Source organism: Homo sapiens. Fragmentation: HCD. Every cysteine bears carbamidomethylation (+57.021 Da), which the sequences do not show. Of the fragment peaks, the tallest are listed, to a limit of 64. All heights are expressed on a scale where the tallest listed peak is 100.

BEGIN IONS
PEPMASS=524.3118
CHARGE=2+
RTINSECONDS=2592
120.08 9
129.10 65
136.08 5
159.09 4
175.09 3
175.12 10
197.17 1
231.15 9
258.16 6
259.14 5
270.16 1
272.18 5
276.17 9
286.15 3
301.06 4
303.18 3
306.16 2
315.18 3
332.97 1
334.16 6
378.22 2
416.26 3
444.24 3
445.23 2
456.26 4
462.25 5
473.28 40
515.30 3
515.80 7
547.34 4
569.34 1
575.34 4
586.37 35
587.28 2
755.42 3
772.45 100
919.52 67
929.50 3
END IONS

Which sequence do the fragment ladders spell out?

Converting the precursor at m/z 524.3118 (2+) to neutral mass gives 1046.609 Da.

y series (read from the C-terminus; start 19.018, water plus a proton):
y1 175.12: +156.10 = R
y2 303.18: +128.06 = Q
y3 416.26: +113.08 = L/I
y4 473.28: +57.02 = G
y5 586.37: +113.09 = L/I
y6 772.45: +186.08 = W
y7 919.52: +147.07 = F
Final y -> MH+: 128.10 = K

The b ladder begins at 1.007 (a proton) and is read from the N-terminus:
b2 276.17: +275.16 = perhaps F + K (order unknown)
b3 462.25: +186.08 = W
b4 575.34: +113.09 = L/I

The matched peptide is KFWIGLQR, calculated mass 1046.603 Da. These steps cannot tell L from I.

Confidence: secure
Fragment assignments: F immonium at 120.08, W immonium at 159.09, y1 at 175.12, b2-H2O at 258.16, b2-NH3 at 259.14, b2 at 276.17, y2-NH3 at 286.15, y2 at 303.18, FW-CO internal at 306.16, FW internal at 334.16, y6-NH3++ at 378.22, y3 at 416.26, b3-H2O at 444.24, b3-NH3 at 445.23, y4-NH3 at 456.26, b3 at 462.25, y4 at 473.28, prec-H2O++ at 515.30, prec-NH3++ at 515.80, a4 at 547.34, y5-NH3 at 569.34, b4 at 575.34, y5 at 586.37, y6-NH3 at 755.42, y6 at 772.45, y7 at 919.52